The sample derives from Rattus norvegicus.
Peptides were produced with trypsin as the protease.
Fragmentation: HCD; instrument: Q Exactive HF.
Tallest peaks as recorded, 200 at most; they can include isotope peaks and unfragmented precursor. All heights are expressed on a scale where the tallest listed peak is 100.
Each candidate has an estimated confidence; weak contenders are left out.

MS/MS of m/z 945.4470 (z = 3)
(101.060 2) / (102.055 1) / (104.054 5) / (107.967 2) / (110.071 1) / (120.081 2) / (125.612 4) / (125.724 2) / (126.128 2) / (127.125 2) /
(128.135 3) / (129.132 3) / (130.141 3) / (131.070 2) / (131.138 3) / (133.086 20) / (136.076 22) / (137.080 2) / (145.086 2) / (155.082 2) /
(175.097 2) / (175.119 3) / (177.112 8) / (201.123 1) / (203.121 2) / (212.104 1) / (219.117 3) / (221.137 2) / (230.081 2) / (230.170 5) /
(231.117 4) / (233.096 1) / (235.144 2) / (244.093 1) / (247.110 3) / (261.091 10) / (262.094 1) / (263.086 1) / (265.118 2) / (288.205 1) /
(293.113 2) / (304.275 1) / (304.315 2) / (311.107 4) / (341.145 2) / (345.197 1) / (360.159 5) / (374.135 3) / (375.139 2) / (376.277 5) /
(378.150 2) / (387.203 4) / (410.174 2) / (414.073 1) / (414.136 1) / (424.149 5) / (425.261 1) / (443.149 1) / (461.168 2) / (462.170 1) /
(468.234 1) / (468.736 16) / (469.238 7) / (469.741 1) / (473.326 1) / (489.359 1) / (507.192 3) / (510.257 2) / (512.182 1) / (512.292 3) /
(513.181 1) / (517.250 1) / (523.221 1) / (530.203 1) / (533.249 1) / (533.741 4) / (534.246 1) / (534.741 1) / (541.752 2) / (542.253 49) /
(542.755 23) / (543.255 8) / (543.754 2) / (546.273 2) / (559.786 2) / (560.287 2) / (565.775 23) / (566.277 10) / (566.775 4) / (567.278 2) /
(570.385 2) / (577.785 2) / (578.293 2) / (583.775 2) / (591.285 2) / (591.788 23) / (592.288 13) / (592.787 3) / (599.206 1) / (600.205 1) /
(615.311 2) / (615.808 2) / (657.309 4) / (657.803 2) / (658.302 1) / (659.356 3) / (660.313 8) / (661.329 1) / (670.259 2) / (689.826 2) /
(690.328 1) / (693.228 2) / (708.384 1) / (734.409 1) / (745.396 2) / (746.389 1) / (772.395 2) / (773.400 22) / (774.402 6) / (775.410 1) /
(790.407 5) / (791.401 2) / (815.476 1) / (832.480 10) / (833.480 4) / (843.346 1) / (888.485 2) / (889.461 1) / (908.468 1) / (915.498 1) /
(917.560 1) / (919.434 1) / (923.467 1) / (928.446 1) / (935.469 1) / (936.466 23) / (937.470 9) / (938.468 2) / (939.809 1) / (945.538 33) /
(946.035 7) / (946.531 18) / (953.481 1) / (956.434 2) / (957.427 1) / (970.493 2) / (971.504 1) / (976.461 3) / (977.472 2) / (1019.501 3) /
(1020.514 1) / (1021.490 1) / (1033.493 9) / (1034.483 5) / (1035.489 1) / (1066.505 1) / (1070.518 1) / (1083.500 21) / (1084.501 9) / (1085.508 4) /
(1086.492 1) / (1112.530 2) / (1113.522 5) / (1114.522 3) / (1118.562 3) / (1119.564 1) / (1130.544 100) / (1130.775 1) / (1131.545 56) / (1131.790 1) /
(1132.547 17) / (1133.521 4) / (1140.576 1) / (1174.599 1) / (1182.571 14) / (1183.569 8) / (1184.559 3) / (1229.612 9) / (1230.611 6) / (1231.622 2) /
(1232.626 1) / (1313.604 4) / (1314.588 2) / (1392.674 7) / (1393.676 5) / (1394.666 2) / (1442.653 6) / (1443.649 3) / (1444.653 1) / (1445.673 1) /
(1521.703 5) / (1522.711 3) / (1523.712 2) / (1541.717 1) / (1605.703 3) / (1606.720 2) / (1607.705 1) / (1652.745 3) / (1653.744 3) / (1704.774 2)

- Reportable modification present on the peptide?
  Modified: yes (a TMT 6/10/11-plex tag on the N-terminus and oxidation on M7).

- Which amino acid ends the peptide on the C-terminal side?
  R (arginine).

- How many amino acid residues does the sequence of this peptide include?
  Residue count: 22.

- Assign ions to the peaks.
  175.119  y(1) +R
288.205  y(2) +L
425.261  y(3) +H
512.292  y(4) +S
659.356  y(5) +F
790.407  y(6) +M
919.434  y(7) +E
976.461  y(8) +G
1033.493  y(9) +G
517.250  y(9)(2+)
1130.544  y(10) +P
565.775  y(10)(2+)
1229.612  y(11) +V
615.311  y(11)(2+)
1392.674  y(12) +Y
1521.703  y(13) +E
1652.745  y(14) +M
345.197  b(1) +[TMT6plex]-D
546.273  b(3) +NS
660.313  b(4) +N
773.400  b(5) +L
936.466  b(6) +Y
1083.500  b(7) +M[Oxidation]
1182.571  b(8) +V
1313.604  b(9) +M
1442.653  b(10) +E
1605.703  b(11) +Y
1704.774  b(12) +V
772.395  y(6)-H2O
1112.530  y(10)-H2O
1113.522  y(10)-NH3
1019.501  b(7)-CH4SO
1118.562  b(8)-CH4SO
1541.717  b(11)-CH4SO
908.468  a(6)
155.082  PG internal
203.121  VM-CO internal
212.104  PGG internal
219.117  M[Oxidation]V-CO internal
231.117  VM internal
233.096  ME-CO internal
244.093  GGE internal
247.110  M[Oxidation]V internal
261.091  ME internal
265.118  EY-CO internal
293.113  EY internal
311.107  YM[Oxidation] internal
341.145  PGGE internal
360.159  VME internal
378.150  M[Oxidation]VM internal
410.174  YM[Oxidation]V internal
507.192  M[Oxidation]VME internal
523.221  VMEY internal
102.055  immonium E
104.054  immonium M
110.071  immonium H
120.081  immonium F
136.076  immonium Y
230.170  tag ion
126.128  reporter ion
127.125  reporter ion
128.135  reporter ion
129.132  reporter ion
130.141  reporter ion
131.138  reporter ion
137.080  immonium Y+i
262.094  ME internal+i
566.277  y(10)(2+)+i
566.775  y(10)(2+)+2i
567.278  y(10)(2+)+3i
615.808  y(11)(2+)+i
774.402  b(5)+i
775.410  b(5)+2i
937.470  b(6)+i
938.468  b(6)+2i
977.472  y(8)+i
1084.501  b(7)+i
1085.508  b(7)+2i
1114.522  y(10)-NH3+i
1119.564  b(8)-CH4SO+i
1131.545  y(10)+i
1132.547  y(10)+2i
1183.569  b(8)+i
1230.611  y(11)+i
1231.622  y(11)+2i
1232.626  y(11)+3i
1393.676  y(12)+i
1443.649  b(10)+i
1444.653  b(10)+2i
1522.711  y(13)+i
1523.712  y(13)+2i
1653.744  y(14)+i

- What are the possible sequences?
  [TMT6plex]-DNSNLYM[Oxidation]VMEYVPGGEMFSHLR
Probability correct: 99%
Competing matches: none in contention

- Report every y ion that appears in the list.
  y1, y2, y3, y4, y5, y6, y7, y8, y9, y10, y11, y12, y13 and y14.

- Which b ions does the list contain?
  b1, b3, b4, b5, b6, b7, b8, b9, b10, b11 and b12.

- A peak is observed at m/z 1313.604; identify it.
  The ion observed at m/z 1313.604 is b(9). It represents the first 9 residues (DNSNLYMVM), charge 1+.

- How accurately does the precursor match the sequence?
  By calculation the m/z is 945.4432, which means an error of +4.1 ppm.